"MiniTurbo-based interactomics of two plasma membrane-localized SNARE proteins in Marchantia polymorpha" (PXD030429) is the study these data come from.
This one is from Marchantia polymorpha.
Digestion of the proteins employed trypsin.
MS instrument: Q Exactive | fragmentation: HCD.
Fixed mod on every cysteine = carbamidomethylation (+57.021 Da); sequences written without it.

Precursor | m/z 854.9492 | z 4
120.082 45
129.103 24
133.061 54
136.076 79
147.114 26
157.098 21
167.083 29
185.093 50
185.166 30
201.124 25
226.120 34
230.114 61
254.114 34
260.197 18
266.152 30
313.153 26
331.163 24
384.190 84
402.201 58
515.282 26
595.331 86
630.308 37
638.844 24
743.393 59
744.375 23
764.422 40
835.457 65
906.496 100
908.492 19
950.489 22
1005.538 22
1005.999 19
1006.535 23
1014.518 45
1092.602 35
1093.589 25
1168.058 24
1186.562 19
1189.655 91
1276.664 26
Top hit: (carb)-SISALDLVKENAKVDSADGAISPSVAAFDELLK
Est. probability: 40%
Other candidates: n/a
Neutral mass: 3415.768 Da
Peak annotations: [(120.082, "imm. F"), (129.103, "y1-H2O"), (147.114, "y1"), (157.098, "int SP-CO"), (167.083, "int SP-H2O"), (185.093, "int SP"), (201.124, "int IS"), (226.120, "b2-H2O"), (260.197, "y2"), (313.153, "b3-H2O"), (331.163, "b3"), (384.190, "b4-H2O"), (402.201, "b4"), (515.282, "b5"), (595.331, "y11 2+"), (630.308, "b6"), (638.844, "y12 2+"), (743.393, "b7"), (764.422, "y6"), (835.457, "y7"), (906.496, "y8"), (950.489, "b18 2+"), (1005.999, "b20-NH3 2+"), (1014.518, "b20 2+"), (1092.602, "y10"), (1093.589, "y22-H2O 2+"), (1189.655, "y11"), (1276.664, "y12")]